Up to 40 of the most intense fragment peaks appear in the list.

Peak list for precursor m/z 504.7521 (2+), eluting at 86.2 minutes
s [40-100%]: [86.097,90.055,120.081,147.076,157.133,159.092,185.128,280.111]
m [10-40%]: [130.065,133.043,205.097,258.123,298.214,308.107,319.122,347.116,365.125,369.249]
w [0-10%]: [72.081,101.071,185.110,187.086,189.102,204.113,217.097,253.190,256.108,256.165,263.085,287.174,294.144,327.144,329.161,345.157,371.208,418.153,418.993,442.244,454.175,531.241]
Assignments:
- 90.055: y1 +A
- 147.076: y2 +G
- 294.144: y3 +F
- 454.175: y4 +C(+57.02)
- 185.128: b2 +AI
- 298.214: b3 +L
- 369.249: b4 +A
- 157.133: a2
- 205.097: internal FG
- 258.123: internal AW
- 280.111: internal C(+57.02)F-28
- 308.107: internal C(+57.02)F
- 319.122: internal WC(+57.02)-28
- 347.116: internal WC(+57.02)
- 365.125: internal C(+57.02)FG
- 371.208: internal LAW
- 418.153: internal AWC(+57.02)
- 531.241: internal LAWC(+57.02)
- 86.097: immonium L/I
- 120.081: immonium F
- 133.043: immonium C(cam)
- 159.092: immonium W
What it could be:
- AILAWC(+57.02)FGA (99%)
Mods: carbamidomethylation on C6
Calculated monoisotopic mass: 1007.4899 Da
Share of listed intensity explained: 88%
Cleavages seen: 7 of 8
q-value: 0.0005
Neutral mass: 1007.490 Da
Residues whose order the peaks leave open: A1-I2

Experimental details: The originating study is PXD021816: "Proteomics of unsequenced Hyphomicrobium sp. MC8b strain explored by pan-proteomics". Source species: Hyphomicrobium sp. MC8b. Sample conditions: strain: MC8b; material: cells; medium: mineral minimal medium; time: exponential phase; genome: PRJEB40967. Enzyme: trypsin. Acquired on Q Exactive HF.